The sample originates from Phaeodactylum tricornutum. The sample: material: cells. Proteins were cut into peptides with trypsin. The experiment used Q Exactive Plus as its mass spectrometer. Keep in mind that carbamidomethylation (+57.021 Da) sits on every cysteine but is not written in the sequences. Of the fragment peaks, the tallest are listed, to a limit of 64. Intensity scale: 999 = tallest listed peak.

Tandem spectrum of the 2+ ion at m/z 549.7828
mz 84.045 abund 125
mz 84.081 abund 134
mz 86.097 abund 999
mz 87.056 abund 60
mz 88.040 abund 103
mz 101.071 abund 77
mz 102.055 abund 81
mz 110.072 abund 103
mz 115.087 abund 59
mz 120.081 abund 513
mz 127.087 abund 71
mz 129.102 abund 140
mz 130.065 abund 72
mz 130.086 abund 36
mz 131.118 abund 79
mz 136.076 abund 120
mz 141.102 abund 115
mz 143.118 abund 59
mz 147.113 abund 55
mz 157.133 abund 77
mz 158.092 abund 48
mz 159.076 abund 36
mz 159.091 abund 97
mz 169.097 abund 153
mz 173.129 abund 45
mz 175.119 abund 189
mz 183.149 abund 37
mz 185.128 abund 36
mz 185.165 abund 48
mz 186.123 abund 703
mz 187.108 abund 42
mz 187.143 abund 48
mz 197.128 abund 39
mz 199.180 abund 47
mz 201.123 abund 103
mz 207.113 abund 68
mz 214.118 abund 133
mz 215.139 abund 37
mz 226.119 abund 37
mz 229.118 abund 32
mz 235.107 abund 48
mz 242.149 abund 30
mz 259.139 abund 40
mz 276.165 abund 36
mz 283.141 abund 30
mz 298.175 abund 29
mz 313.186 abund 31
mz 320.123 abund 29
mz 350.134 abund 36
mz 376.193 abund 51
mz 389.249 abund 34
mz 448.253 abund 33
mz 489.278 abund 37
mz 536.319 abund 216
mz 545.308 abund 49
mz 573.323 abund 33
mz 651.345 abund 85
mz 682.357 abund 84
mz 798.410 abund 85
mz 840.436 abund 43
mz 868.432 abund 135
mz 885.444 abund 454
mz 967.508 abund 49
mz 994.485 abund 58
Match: NVSFDFLTR
How sure: 99%
PTMs: none; Calculated monoisotopic mass: 1097.5506 Da; Error: +0.4 ppm; Share of listed intensity explained: 62%; Bond coverage: 7 of 8; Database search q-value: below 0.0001; Protein: Mitochondrial carrier protein (PTTT1_LOCUS52656, A0A8J9X936); Protein's organism: Phaeodactylum tricornutum; Measured neutral mass: 1097.551 Da; Order not fixed by the main ion series: N1-V2
Interpreted peaks: imm. L/I (86.097) | a1 (87.056) | imm. D (88.040) | imm. F (120.081) | y1-NH3 (158.092) | VS-H2O internal (169.097) | y1 (175.119) | a2 (186.123) | VS internal (187.108) | LT-CO internal (187.143) | LT-H2O internal (197.128) | SF-CO internal (207.113) | b2 (214.118) | LT internal (215.139) | SF internal (235.107) | y2-NH3 (259.139) | y2 (276.165) | b3-H2O (283.141) | SFD internal (350.134) | y3 (389.249) | y4 (536.319) | y5 (651.345) | y6 (798.410) | y7 (885.444)